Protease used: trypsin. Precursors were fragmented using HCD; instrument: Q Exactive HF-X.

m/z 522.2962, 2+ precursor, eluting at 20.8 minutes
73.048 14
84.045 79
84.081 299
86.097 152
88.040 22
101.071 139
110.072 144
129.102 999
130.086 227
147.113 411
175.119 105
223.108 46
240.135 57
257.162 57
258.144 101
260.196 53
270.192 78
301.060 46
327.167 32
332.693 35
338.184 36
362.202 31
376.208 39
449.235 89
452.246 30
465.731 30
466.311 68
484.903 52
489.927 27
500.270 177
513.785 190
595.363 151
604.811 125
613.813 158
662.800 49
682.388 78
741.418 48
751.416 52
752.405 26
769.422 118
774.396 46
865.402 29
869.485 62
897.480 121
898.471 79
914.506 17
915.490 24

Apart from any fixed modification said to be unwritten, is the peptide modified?
No modification to report.

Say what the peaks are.
147.113: y1+ +K, 362.202: y3+ +SQ, 449.235: y4+ +S, 774.396: y7+ +PVE, 270.192: b2+ +RL, 466.311: b4+ +PV, 595.363: b5+ +E, 682.388: b6+ +S, 769.422: b7+ +S, 897.480: b8+ +Q, 129.102: y1-H2O+, 130.086: y1-NH3+, 257.162: y2-H2O+, 258.144: y2-NH3+, 332.693: b6-H2O++, 751.416: b7-H2O+, 376.208: b7-H2O++, 869.485: a8+, 513.785: parent-NH3++, 84.045: E-H2O immonium, 84.081: K-NH3 immonium, 86.097: L/I immonium, 101.071: Q immonium

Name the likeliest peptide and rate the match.
* RLPVESSQK (99%)

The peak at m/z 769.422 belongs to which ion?
mz=769.422; ion=b7+; description=the first 7 residues (RLPVESS), charge 1+

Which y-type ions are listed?
y1, y3, y4 and y7.